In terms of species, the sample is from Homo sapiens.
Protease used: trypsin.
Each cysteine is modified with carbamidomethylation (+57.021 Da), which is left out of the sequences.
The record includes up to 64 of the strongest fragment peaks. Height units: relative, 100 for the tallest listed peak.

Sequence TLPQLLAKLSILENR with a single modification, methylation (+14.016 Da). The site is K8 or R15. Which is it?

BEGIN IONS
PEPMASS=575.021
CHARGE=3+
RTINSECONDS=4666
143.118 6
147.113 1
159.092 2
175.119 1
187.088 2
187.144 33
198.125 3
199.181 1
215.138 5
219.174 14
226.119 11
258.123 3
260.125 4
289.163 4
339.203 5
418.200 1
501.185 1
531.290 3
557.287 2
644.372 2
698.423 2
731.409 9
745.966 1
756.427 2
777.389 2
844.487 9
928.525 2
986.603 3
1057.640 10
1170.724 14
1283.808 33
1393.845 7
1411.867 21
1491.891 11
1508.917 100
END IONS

The modification must be on K8, not on R15, to fit y2 at 289.163, y6 at 731.409 and y7 at 844.487. site: K8 | peptide: TLPQLLAK(+14.02)LSILENR.

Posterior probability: 0.90
Annotated peaks:
175.119,y1 +R
289.163,y2 +N
418.200,y3 +E
531.290,y4 +L
644.372,y5 +I
731.409,y6 +S
844.487,y7 +L
986.603,y8 +K(+14.02)
1057.640,y9 +A
1170.724,y10 +L
1283.808,y11 +L
1411.867,y12 +Q
1508.917,y13 +P
215.138,b2 +TL
1393.845,y12-H2O
1491.891,y13-NH3
745.966,y13-H2O++
187.144,a2
198.125,PQ-CO internal
226.119,PQ internal
339.203,LPQ internal